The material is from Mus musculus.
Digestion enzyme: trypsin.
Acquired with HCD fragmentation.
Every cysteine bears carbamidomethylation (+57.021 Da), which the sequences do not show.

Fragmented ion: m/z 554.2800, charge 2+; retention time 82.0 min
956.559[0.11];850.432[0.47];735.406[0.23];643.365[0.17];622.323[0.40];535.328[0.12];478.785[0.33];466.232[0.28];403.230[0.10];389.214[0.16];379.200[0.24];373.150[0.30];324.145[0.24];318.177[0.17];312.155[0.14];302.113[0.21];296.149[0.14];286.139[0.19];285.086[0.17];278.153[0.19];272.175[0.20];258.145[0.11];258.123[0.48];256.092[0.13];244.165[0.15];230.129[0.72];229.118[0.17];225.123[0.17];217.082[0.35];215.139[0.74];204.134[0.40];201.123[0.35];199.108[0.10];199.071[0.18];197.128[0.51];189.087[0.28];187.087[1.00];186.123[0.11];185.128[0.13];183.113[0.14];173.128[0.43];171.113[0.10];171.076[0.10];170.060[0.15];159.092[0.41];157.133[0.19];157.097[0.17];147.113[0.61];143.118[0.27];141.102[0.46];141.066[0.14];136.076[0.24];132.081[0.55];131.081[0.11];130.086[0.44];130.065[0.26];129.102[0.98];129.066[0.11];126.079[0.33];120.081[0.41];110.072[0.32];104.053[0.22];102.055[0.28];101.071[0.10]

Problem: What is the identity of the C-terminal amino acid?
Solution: K, lysine.

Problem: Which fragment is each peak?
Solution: y1 +K 147.113, y2 +M 278.153, y3 +T 379.200, y4 +S 466.232, y6 +GV 622.323, y7 +I 735.406, y8 +D 850.432, b2 +AW 258.123, b3 +D 373.150, y1-H2O 129.102, y1-NH3 130.086, a2 230.129, internal DIG 286.139, immonium M 104.053, immonium W 159.092

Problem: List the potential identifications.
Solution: AWDIGVSTMK, probability 0.99

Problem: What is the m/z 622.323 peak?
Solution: Assignment for m/z 622.323: y6, i.e. the last 6 residues (GVSTMK), charge 1+.

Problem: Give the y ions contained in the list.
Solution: y1, y2, y3, y4, y6, y7 and y8.

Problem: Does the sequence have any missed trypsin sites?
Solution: Missed sites: 0.

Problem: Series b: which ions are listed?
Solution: b2 and b3.